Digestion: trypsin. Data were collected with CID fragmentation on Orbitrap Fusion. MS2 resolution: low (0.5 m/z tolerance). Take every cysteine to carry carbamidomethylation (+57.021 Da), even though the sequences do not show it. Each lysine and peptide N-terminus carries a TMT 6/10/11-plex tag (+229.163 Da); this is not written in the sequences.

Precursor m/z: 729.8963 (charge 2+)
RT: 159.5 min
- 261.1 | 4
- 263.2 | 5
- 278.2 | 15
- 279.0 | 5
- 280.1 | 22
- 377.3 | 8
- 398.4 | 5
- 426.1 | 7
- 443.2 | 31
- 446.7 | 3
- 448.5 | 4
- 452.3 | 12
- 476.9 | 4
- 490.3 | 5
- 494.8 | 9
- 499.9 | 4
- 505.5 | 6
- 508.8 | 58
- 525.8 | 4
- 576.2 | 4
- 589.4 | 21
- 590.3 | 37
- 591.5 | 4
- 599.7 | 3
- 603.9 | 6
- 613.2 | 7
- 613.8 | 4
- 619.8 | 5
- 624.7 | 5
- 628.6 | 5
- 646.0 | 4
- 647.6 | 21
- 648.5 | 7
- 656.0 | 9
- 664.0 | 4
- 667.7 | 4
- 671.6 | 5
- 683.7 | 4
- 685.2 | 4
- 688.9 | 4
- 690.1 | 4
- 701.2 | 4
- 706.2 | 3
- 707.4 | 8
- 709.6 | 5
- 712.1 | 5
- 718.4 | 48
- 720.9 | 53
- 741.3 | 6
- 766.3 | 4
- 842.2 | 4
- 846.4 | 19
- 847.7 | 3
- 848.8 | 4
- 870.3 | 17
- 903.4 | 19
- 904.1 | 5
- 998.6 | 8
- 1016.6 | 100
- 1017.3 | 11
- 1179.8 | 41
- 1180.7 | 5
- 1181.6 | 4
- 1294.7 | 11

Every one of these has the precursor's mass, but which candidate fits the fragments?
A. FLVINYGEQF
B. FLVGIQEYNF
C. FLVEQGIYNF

(C)
Tally of matched b and y ions: 4 for A, 9 for B and 13 for C.

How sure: 0.99
Peak labels: 280.1 -> y2, 443.2 -> y3, 613.2 -> y5, 741.3 -> y6, 870.3 -> y7, 377.3 -> b1, 490.3 -> b2, 589.4 -> b3, 718.4 -> b4, 846.4 -> b5, 903.4 -> b6, 1016.6 -> b7, 1179.8 -> b8, 426.1 -> y3-17, 998.6 -> b7-18, 720.9 -> parent-18(2+), 1180.7 -> b8 iso1